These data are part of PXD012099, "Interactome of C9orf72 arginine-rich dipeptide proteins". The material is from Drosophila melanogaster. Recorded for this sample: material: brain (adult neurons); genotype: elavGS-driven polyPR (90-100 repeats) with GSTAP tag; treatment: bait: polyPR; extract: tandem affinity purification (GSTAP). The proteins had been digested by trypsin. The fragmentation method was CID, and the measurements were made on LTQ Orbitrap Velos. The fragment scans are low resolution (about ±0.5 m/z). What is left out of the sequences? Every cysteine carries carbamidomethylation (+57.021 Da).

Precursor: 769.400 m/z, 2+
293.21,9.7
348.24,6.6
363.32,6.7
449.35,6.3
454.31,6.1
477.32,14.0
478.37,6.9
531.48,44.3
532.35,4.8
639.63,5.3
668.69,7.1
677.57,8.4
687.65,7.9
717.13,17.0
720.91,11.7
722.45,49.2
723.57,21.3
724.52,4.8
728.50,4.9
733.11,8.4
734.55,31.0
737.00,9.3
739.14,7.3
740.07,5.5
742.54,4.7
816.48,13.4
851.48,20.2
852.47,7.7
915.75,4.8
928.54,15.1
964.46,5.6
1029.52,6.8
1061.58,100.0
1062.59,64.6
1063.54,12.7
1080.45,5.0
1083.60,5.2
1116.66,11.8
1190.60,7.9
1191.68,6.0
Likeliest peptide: LAYEPIEPYVSTR
Conf.: 99%
Also possible: n/a
Modifications: none
Chemical formula: C71H108N16O22
Explained intensity: 64%
Cleavages seen: 7 of 12
Measured neutral mass: 1536.785 Da
Fragment matches: 348.24 [b3], 363.32 [y3], 449.35 [a4], 477.32 [b4], 531.48 [y9^2+], 677.57 [y11^2+], 722.45 [y6], 723.57 [y6 isotope], 816.48 [b7], 851.48 [y7], 852.47 [y7 isotope], 964.46 [y8], 1061.58 [y9], 1062.59 [y9 isotope], 1190.60 [y10], 1191.68 [y10 isotope]